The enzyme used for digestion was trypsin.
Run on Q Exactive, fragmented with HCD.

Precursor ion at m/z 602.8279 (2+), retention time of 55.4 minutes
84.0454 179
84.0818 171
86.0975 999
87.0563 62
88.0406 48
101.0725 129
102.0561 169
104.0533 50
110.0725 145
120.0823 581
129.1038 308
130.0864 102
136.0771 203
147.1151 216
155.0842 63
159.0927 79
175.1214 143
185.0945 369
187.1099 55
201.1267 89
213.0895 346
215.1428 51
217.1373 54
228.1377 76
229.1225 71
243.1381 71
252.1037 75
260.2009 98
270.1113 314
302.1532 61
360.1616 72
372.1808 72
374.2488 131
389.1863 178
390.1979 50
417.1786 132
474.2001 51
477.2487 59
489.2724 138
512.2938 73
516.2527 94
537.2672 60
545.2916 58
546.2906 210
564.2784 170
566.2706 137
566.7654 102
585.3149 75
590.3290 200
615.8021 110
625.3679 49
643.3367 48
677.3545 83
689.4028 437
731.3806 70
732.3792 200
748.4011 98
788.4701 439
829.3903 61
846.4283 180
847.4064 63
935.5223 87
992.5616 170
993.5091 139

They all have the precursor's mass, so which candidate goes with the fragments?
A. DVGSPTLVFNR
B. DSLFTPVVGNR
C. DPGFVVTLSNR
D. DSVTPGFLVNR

Option C: DPGFVVTLSNR. Count of matched b and y ions: 1 for A, 1 for B, 11 for C and 1 for D.

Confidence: firm
Ions assigned:
86.0975  immonium L/I
120.0823  immonium F
788.4701  y7
689.4028  y6
185.0945  a2
213.0895  b2
270.1113  b3
590.3290  y5
389.1863  a4
992.5616  y9
175.1214  y1
489.2724  y4
417.1786  b4
516.2527  b5
201.1267  internal VT
935.5223  y8
252.1037  b3-H2O
155.0842  internal PG
87.0563  immonium N
302.1532  internal PGF
215.1428  internal TL
88.0406  a1